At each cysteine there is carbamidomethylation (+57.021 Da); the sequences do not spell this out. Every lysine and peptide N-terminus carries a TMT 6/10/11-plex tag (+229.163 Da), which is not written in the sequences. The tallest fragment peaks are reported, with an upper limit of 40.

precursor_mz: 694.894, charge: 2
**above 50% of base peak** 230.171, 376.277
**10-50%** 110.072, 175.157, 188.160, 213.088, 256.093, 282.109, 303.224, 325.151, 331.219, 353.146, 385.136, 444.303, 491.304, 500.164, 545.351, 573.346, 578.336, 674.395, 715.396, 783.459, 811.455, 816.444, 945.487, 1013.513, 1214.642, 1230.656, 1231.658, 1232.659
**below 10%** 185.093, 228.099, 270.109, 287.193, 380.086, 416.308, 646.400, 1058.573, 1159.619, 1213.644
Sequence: TLETHSN(deam)K
Estimated confidence: 0.99
Mods: deamidation on N7 | Chemical formula: C54[13C]8H103N13[15N]2O20 | Monoisotopic mass: 1387.7713 Da | Share of listed intensity explained: 66% | Backbone bonds with an ion: 7 of 7 | Measured neutral mass: 1387.773 Da | Residues whose order the peaks leave open: none
Marked peaks: {"y1": 376.277, "y2": 491.304, "y3": 578.336, "y4": 715.396, "y5": 816.444, "y6": 945.487, "y7": 1058.573, "b1": 331.219, "b2": 444.303, "b3": 573.346, "b4": 674.395, "b5": 811.455, "b7": 1013.513, "a1": 303.224, "a2": 416.308, "a3": 545.351, "a4": 646.400, "a5": 783.459, "imm. H": 110.072, "cleaved tag": 230.171}

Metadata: The biological source of the sample is Mus musculus. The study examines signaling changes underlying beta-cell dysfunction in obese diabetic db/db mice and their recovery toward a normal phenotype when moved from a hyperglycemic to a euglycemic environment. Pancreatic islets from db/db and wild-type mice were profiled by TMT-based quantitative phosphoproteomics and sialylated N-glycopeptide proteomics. Conditions of this sample: strain: C57BL/6J; material: pancreatic islets.